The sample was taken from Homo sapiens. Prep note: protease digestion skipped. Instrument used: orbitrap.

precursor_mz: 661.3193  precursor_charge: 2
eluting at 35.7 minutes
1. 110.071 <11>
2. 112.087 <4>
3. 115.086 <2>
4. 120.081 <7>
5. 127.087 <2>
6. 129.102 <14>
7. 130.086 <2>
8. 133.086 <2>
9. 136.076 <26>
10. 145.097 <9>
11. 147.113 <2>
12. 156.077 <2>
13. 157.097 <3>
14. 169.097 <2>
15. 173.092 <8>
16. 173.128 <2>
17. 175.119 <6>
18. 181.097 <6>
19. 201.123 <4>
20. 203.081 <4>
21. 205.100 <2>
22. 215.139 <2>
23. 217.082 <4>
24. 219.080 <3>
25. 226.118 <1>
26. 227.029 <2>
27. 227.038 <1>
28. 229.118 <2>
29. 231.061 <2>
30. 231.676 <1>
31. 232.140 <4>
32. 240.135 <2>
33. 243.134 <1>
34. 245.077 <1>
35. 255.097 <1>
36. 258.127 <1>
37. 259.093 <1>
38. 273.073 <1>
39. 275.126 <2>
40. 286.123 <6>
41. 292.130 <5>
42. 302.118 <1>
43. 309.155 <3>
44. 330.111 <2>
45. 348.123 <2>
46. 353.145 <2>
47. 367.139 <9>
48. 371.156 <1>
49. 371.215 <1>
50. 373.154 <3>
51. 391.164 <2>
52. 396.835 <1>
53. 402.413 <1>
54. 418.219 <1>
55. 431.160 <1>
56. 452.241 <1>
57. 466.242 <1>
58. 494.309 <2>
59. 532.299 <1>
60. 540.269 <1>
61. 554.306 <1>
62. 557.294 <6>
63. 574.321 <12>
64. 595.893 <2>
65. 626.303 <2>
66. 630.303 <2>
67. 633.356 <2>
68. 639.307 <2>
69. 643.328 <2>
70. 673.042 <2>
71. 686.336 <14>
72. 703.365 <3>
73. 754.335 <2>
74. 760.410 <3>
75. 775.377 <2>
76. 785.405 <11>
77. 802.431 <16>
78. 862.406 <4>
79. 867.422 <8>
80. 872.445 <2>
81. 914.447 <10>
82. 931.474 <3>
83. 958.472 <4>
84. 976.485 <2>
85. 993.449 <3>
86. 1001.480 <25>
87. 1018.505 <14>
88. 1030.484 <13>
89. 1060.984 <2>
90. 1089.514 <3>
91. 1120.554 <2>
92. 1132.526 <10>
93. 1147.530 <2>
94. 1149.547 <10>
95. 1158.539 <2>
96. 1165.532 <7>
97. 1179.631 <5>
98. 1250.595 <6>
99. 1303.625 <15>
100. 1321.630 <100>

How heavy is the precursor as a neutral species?
The calculation (m/z − 1.00728) × 2 returns 1320.624 Da.

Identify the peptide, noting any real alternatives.
- ATMSEVEWRGR (99%)

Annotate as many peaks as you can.
175.119 is y1 +R, 232.140 is y2 +G, 574.321 is y4 +WR, 703.365 is y5 +E, 802.431 is y6 +V, 931.474 is y7 +E, 466.242 is y7^2+, 1018.505 is y8 +S, 1149.547 is y9 +M, 1250.595 is y10 +T, 173.092 is b2 +AT, 391.164 is b4 +MS, 1147.530 is b10, 371.215 is y3-17, 557.294 is y4-17, 686.336 is y5-17, 785.405 is y6-17, 914.447 is y7-17, 1001.480 is y8-17, 1132.526 is y9-17, 286.123 is b3-18, 373.154 is b4-18, 145.097 is a2, 1321.630 is precursor, 330.111 is internal MSE-18, 348.123 is internal MSE, 112.087 is imm R-17

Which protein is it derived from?
Signal recognition particle subunit SRP68 (SRP68, Q9UHB9), residues 291 to 301.

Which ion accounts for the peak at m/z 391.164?
The identity of the m/z 391.164 peak is b4: the first 4 residues (ATMS), charge 1+.

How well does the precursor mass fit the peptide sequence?
Theory gives m/z 661.3195; the error is then -0.3 ppm.